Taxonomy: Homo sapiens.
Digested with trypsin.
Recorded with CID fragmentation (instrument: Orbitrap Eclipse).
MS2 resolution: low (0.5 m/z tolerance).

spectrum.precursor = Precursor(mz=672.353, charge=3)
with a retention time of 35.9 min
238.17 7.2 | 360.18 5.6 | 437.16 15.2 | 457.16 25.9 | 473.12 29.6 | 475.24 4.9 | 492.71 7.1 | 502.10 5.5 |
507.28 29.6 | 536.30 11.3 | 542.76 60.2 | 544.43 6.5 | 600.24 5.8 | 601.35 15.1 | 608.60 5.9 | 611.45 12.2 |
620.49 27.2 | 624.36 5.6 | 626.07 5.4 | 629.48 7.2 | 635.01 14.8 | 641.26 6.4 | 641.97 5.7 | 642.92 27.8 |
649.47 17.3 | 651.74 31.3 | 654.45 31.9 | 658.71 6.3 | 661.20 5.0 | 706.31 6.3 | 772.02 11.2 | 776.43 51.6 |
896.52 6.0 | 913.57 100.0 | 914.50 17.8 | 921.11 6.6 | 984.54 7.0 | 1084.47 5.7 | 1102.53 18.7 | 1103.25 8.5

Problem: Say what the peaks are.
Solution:
- y9, 913.57
- b9-H2O 2+, 542.76
- b5, 776.43
- y4 or b7 2+, 473.12
- y13 2+, 620.49
- y9 2+, 457.16
- b9, 1102.53
- y9 isotope, 914.50
- b6 2+, 437.16
- y6, 601.35
- b11-H2O 2+, 635.01
- y13-H2O 2+, 611.45
- y11 2+, 536.30
- b14 2+, 772.02
- y10 2+, 492.71
- y10, 984.54
- b17 2+, 921.11
- y5, 544.43
- y9-NH3, 896.52
- b10 2+, 600.24
- y3, 360.18
- b2, 475.24

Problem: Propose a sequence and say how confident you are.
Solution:
1. [+304.2071]-VADADPASAPSQGALQGR [99%]

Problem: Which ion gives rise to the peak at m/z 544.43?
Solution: The peak at m/z 544.43 is assigned to y5, which represents the last 5 residues (ALQGR), charge 1+.

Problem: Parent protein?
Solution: Ras-related protein Rab-34, isoform NARR (RAB34, P0DI83), residues 128 to 145.

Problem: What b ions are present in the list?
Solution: b2, b5, b6, b9, b10, b14 and b17.